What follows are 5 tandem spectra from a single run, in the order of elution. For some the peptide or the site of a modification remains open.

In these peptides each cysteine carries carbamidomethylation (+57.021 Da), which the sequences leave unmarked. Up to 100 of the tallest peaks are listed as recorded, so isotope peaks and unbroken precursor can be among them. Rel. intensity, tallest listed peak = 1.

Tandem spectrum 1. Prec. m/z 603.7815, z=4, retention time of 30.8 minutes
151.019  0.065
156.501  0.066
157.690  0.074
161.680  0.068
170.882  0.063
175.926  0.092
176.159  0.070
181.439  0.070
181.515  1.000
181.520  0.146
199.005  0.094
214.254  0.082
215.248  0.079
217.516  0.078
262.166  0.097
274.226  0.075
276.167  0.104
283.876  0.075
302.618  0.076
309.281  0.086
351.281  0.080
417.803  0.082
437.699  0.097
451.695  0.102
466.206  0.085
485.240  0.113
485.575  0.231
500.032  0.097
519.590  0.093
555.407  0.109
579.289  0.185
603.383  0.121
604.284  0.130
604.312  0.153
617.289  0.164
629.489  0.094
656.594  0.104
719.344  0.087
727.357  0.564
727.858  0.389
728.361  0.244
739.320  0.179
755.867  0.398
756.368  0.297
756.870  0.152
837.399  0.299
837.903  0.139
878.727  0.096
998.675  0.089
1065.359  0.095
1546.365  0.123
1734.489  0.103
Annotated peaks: y(12)^2+ = 727.357, y(13)^2+ = 755.867, y(12)^2+ isotope = 727.858, y(14)^2+ = 837.399, y(13)^2+ isotope = 756.368, y(12)^2+ 2nd isotope = 728.361, b(6) = 579.289, b(7) = 739.320, y(5) = 617.289, y(13)^2+ 2nd isotope = 756.870, y(14)^2+ isotope = 837.903, y(12)^3+ = 485.240, y(2) = 276.167, b(8)^2+ = 451.695, b(5) = 466.206
Call: GAHEAICYGPAEQPWKPDETR, good, 90%
Monoisotopic mass: 2411.0964 Da

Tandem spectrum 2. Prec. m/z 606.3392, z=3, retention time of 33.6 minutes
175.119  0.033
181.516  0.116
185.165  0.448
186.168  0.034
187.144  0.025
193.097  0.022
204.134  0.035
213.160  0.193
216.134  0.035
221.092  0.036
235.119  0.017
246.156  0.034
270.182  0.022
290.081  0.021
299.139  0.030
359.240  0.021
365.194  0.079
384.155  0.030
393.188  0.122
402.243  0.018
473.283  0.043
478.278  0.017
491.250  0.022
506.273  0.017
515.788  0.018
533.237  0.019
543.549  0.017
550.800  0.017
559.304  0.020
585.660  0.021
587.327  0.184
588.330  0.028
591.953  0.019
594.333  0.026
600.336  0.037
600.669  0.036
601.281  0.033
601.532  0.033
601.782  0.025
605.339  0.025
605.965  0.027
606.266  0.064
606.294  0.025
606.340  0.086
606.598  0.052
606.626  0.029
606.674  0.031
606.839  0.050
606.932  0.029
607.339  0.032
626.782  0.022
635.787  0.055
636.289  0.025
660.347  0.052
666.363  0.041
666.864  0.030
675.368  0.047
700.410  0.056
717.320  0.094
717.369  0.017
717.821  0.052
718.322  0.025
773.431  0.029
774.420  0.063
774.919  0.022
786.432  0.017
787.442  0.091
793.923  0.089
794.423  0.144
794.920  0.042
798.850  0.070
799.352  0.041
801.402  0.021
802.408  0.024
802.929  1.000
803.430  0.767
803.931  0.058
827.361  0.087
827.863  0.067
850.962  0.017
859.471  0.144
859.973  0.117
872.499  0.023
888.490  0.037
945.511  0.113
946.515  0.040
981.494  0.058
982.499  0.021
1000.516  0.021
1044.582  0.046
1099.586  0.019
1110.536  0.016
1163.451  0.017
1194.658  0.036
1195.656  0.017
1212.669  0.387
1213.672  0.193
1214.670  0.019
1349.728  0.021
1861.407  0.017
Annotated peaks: y(16)^2+ = 802.929, y(16)^2+ isotope = 803.430, a(2) = 185.165, y(12) = 1212.669, y(12) isotope = 1213.672, b(2) = 213.160, y(5) = 587.327, y(16)-17^2+ = 794.423, y(17)^2+ = 859.471, GPTH internal = 393.188, y(17)^2+ isotope = 859.973, y(9) = 945.511, y(7) = 787.442, y(16)-18^2+ = 793.923, precursor^3+ = 606.340, y(15)^2+ = 774.420, y(16)^2+ 2nd isotope = 803.931, y(6) = 700.410, y(13)^2+ = 675.368, y(10) = 1044.582, y(4) = 473.283, y(16)-17^2+ isotope = 794.920, y(13)-18^2+ = 666.363, y(9) isotope = 946.515, precursor-18^3+ = 600.336, y(8) = 888.490, precursor-18^3+ isotope = 600.669, y(12)-18 = 1194.658, y(2) = 246.156, a(2) isotope = 186.168, y(1) = 175.119, precursor^3+ isotope = 606.674, y(13)-18^2+ isotope = 666.864, b(8) = 773.431, y(5) isotope = 588.330, b(9) = 872.499, b(3) = 270.182, y(15)^2+ isotope = 774.919, y(13) = 1349.728, y(3) = 359.240, b(12)^2+ = 559.304, b(12)-18 = 1099.586, y(12) 2nd isotope = 1214.670, b(11)^2+ = 515.788, b(16)^2+ = 786.432, HP internal = 235.119, y(12)-18 isotope = 1195.656, y(17)-17^2+ = 850.962
Call: VLGPTHPAVGTSLNNIAR, firm, 99%
Monoisotopic mass: 1815.9955 Da

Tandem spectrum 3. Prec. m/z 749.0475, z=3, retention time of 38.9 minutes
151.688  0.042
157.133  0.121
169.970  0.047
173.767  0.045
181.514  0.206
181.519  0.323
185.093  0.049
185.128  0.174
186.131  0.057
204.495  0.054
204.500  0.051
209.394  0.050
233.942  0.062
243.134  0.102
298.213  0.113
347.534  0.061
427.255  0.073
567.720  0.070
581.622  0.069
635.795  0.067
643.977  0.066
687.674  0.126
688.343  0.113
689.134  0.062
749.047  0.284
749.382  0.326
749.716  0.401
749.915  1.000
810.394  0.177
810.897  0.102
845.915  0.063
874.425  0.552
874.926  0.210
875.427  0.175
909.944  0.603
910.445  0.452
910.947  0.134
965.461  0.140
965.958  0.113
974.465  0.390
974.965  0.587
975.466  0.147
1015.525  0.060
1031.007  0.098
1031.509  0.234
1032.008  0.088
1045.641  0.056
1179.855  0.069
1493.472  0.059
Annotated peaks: y(17)^2+ = 909.944, y(18)^2+ isotope = 974.965, y(16)^2+ = 874.425, y(17)^2+ isotope = 910.445, precursor^3+ 2nd isotope = 749.716, y(18)^2+ = 974.465, precursor^3+ isotope = 749.382, precursor^3+ = 749.047, y(19)^2+ isotope = 1031.509, y(16)^2+ isotope = 874.926, y(14)^2+ = 810.394, y(16)^2+ 2nd isotope = 875.427, b(2) = 185.128, y(18)^2+ 2nd isotope = 975.466, y(18)-18^2+ = 965.461, y(17)^2+ 2nd isotope = 910.947, y(19)^3+ = 687.674, a(2) = 157.133, b(3) = 298.213, y(18)-18^2+ isotope = 965.958, IE internal = 243.134, y(14)^2+ isotope = 810.897, y(19)^2+ = 1031.007, y(19)^2+ 2nd isotope = 1032.008, b(4) = 427.255, y(15)^2+ = 845.915, b(2) isotope = 186.131
Call: ALIEAGASCVHFEDQLASAKK, good, 90%
Monoisotopic mass: 2244.1209 Da

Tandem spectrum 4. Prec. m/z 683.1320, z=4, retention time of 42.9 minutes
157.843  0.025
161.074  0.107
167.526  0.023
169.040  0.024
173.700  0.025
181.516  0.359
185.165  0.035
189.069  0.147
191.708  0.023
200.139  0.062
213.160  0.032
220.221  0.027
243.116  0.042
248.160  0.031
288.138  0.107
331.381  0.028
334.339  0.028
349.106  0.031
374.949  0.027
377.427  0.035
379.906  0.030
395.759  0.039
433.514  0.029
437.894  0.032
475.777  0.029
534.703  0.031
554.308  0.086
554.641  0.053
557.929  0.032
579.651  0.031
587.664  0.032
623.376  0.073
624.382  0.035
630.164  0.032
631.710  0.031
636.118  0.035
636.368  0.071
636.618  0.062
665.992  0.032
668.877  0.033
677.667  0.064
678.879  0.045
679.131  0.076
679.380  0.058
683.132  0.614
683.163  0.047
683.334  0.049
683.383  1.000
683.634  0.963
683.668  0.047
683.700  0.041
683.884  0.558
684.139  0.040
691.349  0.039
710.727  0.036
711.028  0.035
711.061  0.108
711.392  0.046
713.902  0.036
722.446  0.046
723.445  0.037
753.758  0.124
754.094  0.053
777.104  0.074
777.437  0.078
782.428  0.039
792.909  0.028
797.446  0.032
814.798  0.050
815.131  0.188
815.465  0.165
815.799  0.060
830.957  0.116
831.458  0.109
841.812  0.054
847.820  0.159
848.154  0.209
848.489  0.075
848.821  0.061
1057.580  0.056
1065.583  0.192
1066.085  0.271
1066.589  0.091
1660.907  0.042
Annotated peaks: precursor^4+ isotope = 683.383, precursor^4+ 2nd isotope = 683.634, precursor^4+ = 683.132, precursor^4+ 3rd isotope = 683.884, y(19)^2+ isotope = 1066.085, y(23)^3+ isotope = 848.154, y(19)^2+ = 1065.583, y(23)^3+ = 847.820, b(2) = 189.069, y(14)^2+ = 830.957, y(14)^2+ isotope = 831.458, a(2) = 161.074, b(3) = 288.138, y(19)^2+ 2nd isotope = 1066.589, y(14)^3+ = 554.308, y(21)^3+ isotope = 777.437, precursor-17^4+ isotope = 679.131, y(23)^3+ 2nd isotope = 848.489, y(21)^3+ = 777.104, y(5) = 623.376, y(23)^4+ isotope = 636.368, y(23)^4+ 2nd isotope = 636.618, y(23)^3+ 3rd isotope = 848.821, precursor-17^4+ 2nd isotope = 679.380, y(14)^3+ isotope = 554.641, y(22)^3+ = 814.798, y(6) = 722.446, precursor-17^4+ = 678.879, y(14) = 1660.907, y(13)^2+ = 782.428, y(6) isotope = 723.445, y(12)^2+ = 713.902, y(19)^3+ = 710.727, y(23)^4+ = 636.118, y(5) isotope = 624.382, y(24)^4+ = 668.877, y(2) = 248.160, b(10)-18^2+ = 475.777
Call: GMVIAKPGTITPHTKFEAQVYVLTK, good, 90%
Monoisotopic mass: 2728.4986 Da

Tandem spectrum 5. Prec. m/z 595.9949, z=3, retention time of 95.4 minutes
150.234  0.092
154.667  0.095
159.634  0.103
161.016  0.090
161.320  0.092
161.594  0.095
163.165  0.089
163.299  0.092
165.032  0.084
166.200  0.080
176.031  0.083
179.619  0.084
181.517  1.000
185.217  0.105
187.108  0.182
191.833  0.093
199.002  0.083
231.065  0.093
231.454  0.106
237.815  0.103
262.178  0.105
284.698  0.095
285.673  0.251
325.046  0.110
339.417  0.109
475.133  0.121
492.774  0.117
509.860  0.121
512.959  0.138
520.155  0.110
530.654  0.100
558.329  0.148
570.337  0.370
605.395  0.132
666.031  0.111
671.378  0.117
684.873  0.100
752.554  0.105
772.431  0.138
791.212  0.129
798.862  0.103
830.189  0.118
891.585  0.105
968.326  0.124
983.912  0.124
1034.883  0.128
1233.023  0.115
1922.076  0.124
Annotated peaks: y(5) = 570.337, y(5)^2+ = 285.673, a(2) = 187.108, b(7) = 772.431, y(6) = 671.378
Call: DVPSFLLEITTPLGQR, tentative, 60%

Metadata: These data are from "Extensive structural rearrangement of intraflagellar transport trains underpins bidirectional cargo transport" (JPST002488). Material from Chlamydomonas reinhardtii was analysed. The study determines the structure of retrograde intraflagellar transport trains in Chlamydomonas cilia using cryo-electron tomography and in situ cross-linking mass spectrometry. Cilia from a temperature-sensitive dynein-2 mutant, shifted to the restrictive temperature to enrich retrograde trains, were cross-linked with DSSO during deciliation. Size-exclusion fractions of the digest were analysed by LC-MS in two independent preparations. Conditions of this sample: strain: CC-4422 (dhc1b-3, mt+); genotype: dhc1b-3 temperature-sensitive dynein-2 heavy chain mutant; material: cilia; treatment: 34 °C for 10 hours, in situ DSSO cross-linking; medium: Tris-acetate-phosphate (TAP); extract: DSSO cross-linked peptides, size exclusion chromatography fraction; fraction: SEC C4. Proteolysis: trypsin. Spectra from Orbitrap Eclipse.